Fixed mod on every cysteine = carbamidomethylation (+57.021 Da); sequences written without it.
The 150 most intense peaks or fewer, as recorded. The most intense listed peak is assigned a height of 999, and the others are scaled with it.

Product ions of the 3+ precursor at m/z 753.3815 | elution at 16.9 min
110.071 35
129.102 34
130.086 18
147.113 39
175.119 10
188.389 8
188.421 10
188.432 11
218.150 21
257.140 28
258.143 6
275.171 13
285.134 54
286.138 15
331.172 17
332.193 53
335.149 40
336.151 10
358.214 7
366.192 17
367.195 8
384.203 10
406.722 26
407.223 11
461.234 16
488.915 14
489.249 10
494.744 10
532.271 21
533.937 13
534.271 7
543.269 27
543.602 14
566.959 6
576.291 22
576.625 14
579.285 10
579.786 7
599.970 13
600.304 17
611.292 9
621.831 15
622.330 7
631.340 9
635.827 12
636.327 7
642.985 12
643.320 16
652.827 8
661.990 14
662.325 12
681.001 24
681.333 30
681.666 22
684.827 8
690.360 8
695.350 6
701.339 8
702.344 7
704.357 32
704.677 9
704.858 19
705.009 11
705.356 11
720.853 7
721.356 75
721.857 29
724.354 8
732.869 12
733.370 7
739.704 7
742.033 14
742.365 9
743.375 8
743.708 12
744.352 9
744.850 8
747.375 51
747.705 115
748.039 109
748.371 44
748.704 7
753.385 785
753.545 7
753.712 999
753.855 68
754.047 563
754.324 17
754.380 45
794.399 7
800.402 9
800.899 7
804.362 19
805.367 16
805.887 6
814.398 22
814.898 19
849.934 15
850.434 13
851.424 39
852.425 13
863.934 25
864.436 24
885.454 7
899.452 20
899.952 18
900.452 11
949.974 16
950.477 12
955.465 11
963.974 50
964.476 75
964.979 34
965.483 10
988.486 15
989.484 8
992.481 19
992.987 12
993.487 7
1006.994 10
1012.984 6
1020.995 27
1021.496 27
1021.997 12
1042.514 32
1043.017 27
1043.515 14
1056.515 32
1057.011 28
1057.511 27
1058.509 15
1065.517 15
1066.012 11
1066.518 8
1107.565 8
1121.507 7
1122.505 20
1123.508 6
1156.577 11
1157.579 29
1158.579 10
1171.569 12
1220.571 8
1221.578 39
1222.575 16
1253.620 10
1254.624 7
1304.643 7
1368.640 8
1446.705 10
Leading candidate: SSRPIRDSSGNLHGYVAEGGAK (almost certain)
Modifications: none
Calculated mass: 2257.1200 Da
Share of listed intensity explained: 27%
Cleavages seen: 13 of 21
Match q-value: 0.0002
From protein: Aldehyde dehydrogenase family 16 member A1 (ALDH16A1, Q8IZ83)
Protein positions: 543-564
Taxon: Homo sapiens
Order not fixed by the main ion series: S1-R3, P4-D7, S8-N11
Peak labels: 147.11: y1 +K | 218.15: y2 +A | 275.17: y3 +G | 332.19: y4 +G | 461.23: y5 +E | 532.27: y6 +A | 631.34: y7 +V | 794.40: y8 +Y | 851.42: y9 +G | 988.49: y10 +H | 494.74: y10(2+) | 1446.71: y15 | 964.48: y19(2+) | 643.32: y19(3+) | 331.17: b3 +SSR | 406.72: b7(2+) | 579.29: b11(2+) | 635.83: b12(2+) +L | 704.36: b13(2+) +H | 732.87: b14(2+) +G | 814.40: b15(2+) +Y | 863.93: b16(2+) +V | 963.97: b18(2+) +AE | 992.48: b19(2+) +G | 1021.00: b20(2+) +G | 1056.52: b21(2+) +A | 129.10: y1-H2O | 130.09: y1-NH3 | 1253.62: b12-NH3 | 695.35: b13-H2O(2+) | 724.35: b14-NH3(2+) | 805.89: b15-NH3(2+) | 955.47: b18-NH3(2+) | 747.38: p-H2O(3+) | 747.71: p-NH3(3+) | 110.07: imm H | 407.22: b7(2+)+i | 579.79: b11(2+)+i | 636.33: b12(2+)+i | 704.86: b13(2+)+i | 705.36: b13(2+)+2i | 733.37: b14(2+)+i | 748.04: p-NH3(3+)+i | 748.37: p-NH3(3+)+2i | 748.70: p-NH3(3+)+3i | 814.90: b15(2+)+i | 852.43: y9+i | 864.44: b16(2+)+i | 964.98: y19(2+)+i | 965.48: y19(2+)+2i | 989.48: y10+i | 992.99: b19(2+)+i | 993.49: b19(2+)+2i | 1021.50: b20(2+)+i | 1022.00: b20(2+)+2i | 1057.01: b21(2+)+i | 1057.51: b21(2+)+2i | 1254.62: b12-NH3+i
Looks chimeric with: HFVGM[Oxidation]LPEKDCR, charge 2, m/z 752.86; its peaks: 175.12: y1 | 285.13: b2 | 335.15: y2 | 384.20: b3 | 701.34: b6 | 804.36: y6 | 1121.51: y9 | 1220.57: y10

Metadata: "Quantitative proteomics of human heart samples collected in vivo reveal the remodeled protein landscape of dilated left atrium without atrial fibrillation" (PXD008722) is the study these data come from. The sample is from Homo sapiens. Sample conditions: material: right atrium biopsy; clinical group: mitral valve regurgitation; fraction: 6. Digested with trypsin. The instrument was Q Exactive, and the fragmentation method was HCD.